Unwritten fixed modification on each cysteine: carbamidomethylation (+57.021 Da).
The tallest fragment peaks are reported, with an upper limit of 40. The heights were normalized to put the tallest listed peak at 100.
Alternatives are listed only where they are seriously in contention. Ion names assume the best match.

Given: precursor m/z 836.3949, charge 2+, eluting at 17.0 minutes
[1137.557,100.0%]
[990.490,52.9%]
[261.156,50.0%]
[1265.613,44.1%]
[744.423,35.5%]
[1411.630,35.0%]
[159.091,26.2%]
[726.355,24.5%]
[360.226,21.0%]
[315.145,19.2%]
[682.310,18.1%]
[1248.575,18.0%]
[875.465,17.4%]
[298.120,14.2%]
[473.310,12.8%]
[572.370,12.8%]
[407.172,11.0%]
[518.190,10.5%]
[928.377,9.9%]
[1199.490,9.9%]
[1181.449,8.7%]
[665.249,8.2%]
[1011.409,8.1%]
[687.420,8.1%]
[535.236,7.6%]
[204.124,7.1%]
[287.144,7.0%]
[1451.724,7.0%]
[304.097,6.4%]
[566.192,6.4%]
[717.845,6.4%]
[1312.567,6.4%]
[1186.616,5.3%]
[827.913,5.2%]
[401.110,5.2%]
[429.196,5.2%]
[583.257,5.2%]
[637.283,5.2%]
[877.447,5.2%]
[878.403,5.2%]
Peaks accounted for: 261.156 (y3 +GGK), 360.226 (y4 +V), 473.310 (y5 +L), 572.370 (y6 +V), 744.423 (y8 +GD), 875.465 (y9 +M), 990.490 (y10 +D), 1137.557 (y11 +F), 1265.613 (y12 +Q), 1451.724 (y13 +W), 726.355 (y13^2), 407.172 (b3 +GYW), 535.236 (b4 +Q), 682.310 (b5 +F), 928.377 (b7 +DM), 1199.490 (b10 +GDV), 1312.567 (b11 +L), 1411.630 (b12 +V), 1248.575 (y12-NH3), 717.845 (y13-NH3^2), 1181.449 (b10-H2O), 304.097 (DMG internal), 315.145 (WQ internal), 159.091 (imm W)
Putative IDs:
#1 GYWQFDMGDVLVGGK [confident]
Matched intensity: 83%
Backbone bonds with an ion: 10 of 14
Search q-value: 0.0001
Order not fixed by the main ion series: G1-Y2, G8-D9, G13-K15

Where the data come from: The study asks how after-ripening, which reduces grain dormancy, changes phosphosignaling in barley embryos during water imbibition. Freshly harvested and after-ripened half-grains were imbibed for 0, 1, 3 and 10 h, and the phosphoproteomes of the dissected embryos were compared. Conditions of this sample: organism: Hordeum vulgare; strain: Golden Promise; material: embryo; extract: phosphopeptide enrichment (HAMMOC, titania). Enzyme used for proteolysis: trypsin. Source instrument: TripleTOF 5600.